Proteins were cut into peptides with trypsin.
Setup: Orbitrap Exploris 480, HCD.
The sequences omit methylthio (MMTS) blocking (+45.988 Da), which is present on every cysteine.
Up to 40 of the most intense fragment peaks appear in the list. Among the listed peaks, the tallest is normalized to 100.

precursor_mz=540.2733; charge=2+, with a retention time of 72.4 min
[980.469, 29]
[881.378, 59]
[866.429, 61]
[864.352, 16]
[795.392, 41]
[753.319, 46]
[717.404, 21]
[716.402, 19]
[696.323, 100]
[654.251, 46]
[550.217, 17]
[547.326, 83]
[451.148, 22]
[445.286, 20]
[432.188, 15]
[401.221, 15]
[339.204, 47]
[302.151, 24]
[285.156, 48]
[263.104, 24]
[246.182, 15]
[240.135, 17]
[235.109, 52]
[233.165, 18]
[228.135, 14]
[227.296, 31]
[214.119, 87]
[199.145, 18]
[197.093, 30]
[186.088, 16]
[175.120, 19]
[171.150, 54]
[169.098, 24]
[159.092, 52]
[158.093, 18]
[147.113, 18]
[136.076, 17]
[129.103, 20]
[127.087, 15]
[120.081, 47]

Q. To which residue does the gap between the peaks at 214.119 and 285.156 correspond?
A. Measured gap 71.037 versus residue mass 71.037: a match to alanine (A).

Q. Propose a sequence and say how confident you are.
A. VNAVCPGFVK - 99%

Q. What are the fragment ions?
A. y1+ (147.113); y2+ (246.182); y5+ (547.326); y6+ (696.323); y7+ (795.392); y8+ (866.429); y9+ (980.469); b2+ (214.119); b3+ (285.156); y1-H2O+ (129.103); b2-NH3+ (197.093); NA-CO internal (158.093); NA internal (186.088); PGF internal (302.151); PGFV internal (401.221); CPGF internal (451.148); imm F (120.081)

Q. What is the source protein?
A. (+)-neomenthol dehydrogenase (SDR1, Q9M2E2), residues 243 to 252; number of other genes with the same peptide: 2.

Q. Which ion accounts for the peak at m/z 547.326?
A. Ion y5+ is the peak at m/z 547.326: the last 5 residues (PGFVK), charge 1+.

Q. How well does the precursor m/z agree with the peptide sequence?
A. Taking 540.2725 as the calculated m/z, the error equals +1.6 ppm.